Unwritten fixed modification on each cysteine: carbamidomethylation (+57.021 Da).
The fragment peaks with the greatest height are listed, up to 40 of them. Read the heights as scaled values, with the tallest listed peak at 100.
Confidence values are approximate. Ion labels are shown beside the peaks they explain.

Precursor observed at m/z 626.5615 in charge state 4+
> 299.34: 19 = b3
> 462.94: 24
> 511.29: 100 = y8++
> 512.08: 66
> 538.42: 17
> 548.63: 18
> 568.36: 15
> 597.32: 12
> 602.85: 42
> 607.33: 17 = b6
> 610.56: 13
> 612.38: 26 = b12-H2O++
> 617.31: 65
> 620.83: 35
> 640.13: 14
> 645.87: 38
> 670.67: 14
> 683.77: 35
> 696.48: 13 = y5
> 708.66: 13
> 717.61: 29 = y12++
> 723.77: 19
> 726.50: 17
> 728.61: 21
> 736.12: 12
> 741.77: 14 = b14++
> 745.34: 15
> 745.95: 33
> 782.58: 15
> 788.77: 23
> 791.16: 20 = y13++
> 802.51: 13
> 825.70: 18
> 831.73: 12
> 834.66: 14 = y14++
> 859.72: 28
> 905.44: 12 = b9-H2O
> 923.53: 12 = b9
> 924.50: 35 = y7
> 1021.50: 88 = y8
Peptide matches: {"KVAPPNNDSFGNQLPPMHQQQR": "90%"}
Modified residues: none
Bonds covered: 8 of 21
Protein's organism: Pogona vitticeps
Neutral mass: 2502.217 Da

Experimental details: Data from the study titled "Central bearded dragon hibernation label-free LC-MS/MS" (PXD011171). Sampled organism(s): Pogona vitticeps. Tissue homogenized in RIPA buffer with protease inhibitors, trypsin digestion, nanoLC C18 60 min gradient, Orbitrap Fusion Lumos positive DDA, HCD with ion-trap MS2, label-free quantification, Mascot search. Enzyme: trypsin. The measurements were made on Orbitrap Fusion Lumos. Fragment m/z values are accurate only to about 0.5.